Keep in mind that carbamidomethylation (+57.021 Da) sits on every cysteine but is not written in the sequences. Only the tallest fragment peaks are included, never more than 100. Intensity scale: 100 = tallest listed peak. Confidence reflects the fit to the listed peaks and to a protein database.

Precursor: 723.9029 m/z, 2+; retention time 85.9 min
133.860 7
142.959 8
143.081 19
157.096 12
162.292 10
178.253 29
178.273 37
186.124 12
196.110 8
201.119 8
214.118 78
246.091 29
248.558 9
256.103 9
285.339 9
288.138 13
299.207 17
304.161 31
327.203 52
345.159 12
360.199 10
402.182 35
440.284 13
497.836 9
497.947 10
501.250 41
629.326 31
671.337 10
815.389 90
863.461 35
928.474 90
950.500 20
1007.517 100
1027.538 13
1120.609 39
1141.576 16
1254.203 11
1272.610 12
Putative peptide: (+43.01)-VALIGSPVDLTYR 85%
Mods: carbamylation on the N-terminus
Formula: C65H107N17O20
Calculated monoisotopic mass: 1445.7878 Da
Error: +2.4 ppm
Bond coverage: 6 of 12
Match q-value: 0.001
From protein: NADH-ubiquinone oxidoreductase 75 kDa subunit, mitochondrial (Ndufs1, Q91VD9)
Organism: Mus musculus
Interpreted peaks: 143.081 is b1, 186.124 is a2, 196.110 is b2-H2O, 214.118 is b2, 299.207 is a3, 327.203 is b3, 440.284 is b4, 863.461 is y7, 950.500 is y8, 1007.517 is y9, 1120.609 is y10

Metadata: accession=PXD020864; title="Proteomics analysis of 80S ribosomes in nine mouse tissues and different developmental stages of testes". Organism: Mus musculus. Sample conditions: material: kidney; time: adult; extract: 80S ribosome (monosome) proteins. The digestion used trypsin. Run on Orbitrap Fusion Lumos, fragmented with HCD.